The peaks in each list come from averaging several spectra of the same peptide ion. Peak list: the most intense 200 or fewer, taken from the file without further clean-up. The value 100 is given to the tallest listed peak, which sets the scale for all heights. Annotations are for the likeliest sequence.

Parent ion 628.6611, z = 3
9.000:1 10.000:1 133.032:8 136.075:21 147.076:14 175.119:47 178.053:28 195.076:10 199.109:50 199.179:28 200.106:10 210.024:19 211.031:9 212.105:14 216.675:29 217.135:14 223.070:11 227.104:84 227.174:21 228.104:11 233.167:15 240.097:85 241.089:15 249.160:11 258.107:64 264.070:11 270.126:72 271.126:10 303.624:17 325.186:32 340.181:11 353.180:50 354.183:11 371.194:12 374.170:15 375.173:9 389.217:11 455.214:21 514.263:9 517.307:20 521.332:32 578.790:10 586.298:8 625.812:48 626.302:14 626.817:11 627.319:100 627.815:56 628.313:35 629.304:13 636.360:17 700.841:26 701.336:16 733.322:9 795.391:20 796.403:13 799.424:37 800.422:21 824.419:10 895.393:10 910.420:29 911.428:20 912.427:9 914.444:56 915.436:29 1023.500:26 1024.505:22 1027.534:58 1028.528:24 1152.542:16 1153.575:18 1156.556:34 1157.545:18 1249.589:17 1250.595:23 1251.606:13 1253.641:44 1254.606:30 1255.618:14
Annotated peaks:
b(2)-H2O: 240.097
int. PE: 227.104
b(2): 258.107
y(8): 1027.534
y(7): 914.444
b(3)-H2O: 353.180
int. PE-CO: 199.109
y(1): 175.119
y(10): 1253.641
y(6): 799.424
y(9): 1156.556
y(4): 521.332
y(7) 13C: 915.436
int. II-CO: 199.179
y(11)(2+): 700.841
y(8) 13C: 1028.528
y(6) 13C: 800.422
Y immonium: 136.075
int. II: 227.174
int. PEID: 455.214
y(9) 13C: 1157.545
y(5): 636.360
y(11)(2+) 13C: 701.336
int. FPE: 374.170
b(3): 371.194
int. PE 13C: 228.104
y(3): 389.217
b(3)-H2O 13C: 354.183
int. PEI: 340.181
y(9)(2+): 578.790
y(8)(2+): 514.263
Best match: EQIIFPEIDYDK[+4.0251]VDR, near certain, 99%
Calculated monoisotopic mass: 1882.9615 Da | Share of listed intensity explained: 50% | Cleavages seen: 12 of 14 | Protein: Large ribosomal subunit protein uL5 (rplE, P62399)

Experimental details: The sample is from Escherichia coli. Frag. method: HCD.